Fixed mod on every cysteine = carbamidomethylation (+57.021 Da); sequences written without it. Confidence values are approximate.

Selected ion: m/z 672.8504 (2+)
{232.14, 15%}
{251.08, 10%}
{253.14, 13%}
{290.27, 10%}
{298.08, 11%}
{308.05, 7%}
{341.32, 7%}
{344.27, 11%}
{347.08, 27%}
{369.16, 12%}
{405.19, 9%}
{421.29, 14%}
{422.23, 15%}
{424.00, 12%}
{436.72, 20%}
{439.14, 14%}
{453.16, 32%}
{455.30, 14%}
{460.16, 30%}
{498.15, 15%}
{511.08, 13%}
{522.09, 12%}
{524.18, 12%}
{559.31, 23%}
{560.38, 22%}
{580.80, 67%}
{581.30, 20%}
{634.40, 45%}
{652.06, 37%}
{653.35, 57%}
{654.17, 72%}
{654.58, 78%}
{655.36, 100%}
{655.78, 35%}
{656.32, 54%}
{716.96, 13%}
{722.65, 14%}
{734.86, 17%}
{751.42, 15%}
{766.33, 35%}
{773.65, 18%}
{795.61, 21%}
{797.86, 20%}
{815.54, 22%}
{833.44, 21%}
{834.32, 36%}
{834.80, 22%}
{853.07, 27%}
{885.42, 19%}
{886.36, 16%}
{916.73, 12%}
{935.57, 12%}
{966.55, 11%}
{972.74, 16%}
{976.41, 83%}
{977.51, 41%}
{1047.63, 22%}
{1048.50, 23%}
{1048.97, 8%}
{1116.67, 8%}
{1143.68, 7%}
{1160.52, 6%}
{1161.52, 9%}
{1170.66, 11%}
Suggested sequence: LALAGDMNVLDGR, probability 0.99
Formula: C56H97N17O19S | Precursor error: -0.4 ppm | Explained intensity: 25% | Neutral mass: 1343.686 Da | Stretches of unproven order: L1-A2, G5-N8
Ions assigned: y2 = 232.14, b3 = 298.08, a4 = 341.32, y3 = 347.08, b4 = 369.16, y4 = 460.16, y5 = 559.31, y11^2 = 580.80, b9 = 885.42, y9 = 976.41, y9 M+1 = 977.51, y10 = 1047.63, y11-17 = 1143.68, y11 = 1160.52, b12 = 1170.66

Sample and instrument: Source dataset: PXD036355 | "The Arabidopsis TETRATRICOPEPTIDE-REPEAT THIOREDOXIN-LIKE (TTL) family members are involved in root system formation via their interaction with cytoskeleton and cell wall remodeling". Sample from Arabidopsis thaliana. Cleaved with trypsin. The instrument used was Orbitrap Fusion. Fragment tolerance: 0.5 m/z.